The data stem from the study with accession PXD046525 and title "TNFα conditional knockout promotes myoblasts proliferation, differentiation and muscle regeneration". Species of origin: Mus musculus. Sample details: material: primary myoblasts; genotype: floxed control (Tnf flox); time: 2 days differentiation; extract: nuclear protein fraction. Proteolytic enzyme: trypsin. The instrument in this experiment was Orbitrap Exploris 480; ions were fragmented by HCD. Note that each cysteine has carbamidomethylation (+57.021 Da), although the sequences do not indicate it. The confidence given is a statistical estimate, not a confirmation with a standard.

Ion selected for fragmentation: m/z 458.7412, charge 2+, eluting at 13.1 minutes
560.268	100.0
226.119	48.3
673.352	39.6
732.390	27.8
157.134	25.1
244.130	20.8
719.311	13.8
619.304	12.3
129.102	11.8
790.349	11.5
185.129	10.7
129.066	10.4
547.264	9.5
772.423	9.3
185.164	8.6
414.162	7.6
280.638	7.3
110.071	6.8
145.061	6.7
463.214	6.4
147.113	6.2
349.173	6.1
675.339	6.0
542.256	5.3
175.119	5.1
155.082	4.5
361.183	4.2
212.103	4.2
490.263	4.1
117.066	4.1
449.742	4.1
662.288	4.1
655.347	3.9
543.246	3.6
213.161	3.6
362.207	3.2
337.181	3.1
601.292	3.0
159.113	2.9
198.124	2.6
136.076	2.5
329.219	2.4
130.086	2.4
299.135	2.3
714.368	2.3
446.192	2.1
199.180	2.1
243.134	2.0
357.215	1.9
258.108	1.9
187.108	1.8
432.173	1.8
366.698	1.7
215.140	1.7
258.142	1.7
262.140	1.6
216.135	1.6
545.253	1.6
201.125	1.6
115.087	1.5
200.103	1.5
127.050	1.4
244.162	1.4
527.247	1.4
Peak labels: 147.113 y1, 262.140 y2, 349.173 y3, 463.214 y4, 560.268 y5, 280.638 y5++, 673.352 y6, 337.181 y6++, 772.423 y7, 145.061 b2, 244.130 b3, 357.215 b4, 655.347 b7, 129.102 y1-H2O, 130.086 y1-NH3, 446.192 y4-NH3, 542.256 y5-H2O, 543.246 y5-NH3, 127.050 b2-H2O, 226.119 b3-H2O, 117.066 a2, 216.135 a3, 329.219 a4, 159.113 int. SV-CO, 185.164 int. VL-CO, 187.108 int. SV, 212.103 int. PN, 213.161 int. VL, 299.135 int. PNS, 414.162 int. PNSD
Sequences that fit:
1. GSVLPNSDK, 0.99
PTMs: none; Elemental formula: C38H65N11O15; Calculated mass: 915.4662 Da; Mass error: +1.8 ppm; Matched intensity: 63%; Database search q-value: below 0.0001; Protein match: Sterol carrier protein 2 (Scp2, P32020); Location: 483-491; Taxon: Mus musculus; Stretches of unproven order: G1-S2
Probably co-isolated: GAAGDWGER (2+, m/z 459.71): 129.066 b2, 175.119 y1, 200.103 b3, 361.183 y3, 547.264 y4, 662.288 y5, 719.311 y6, 790.349 y7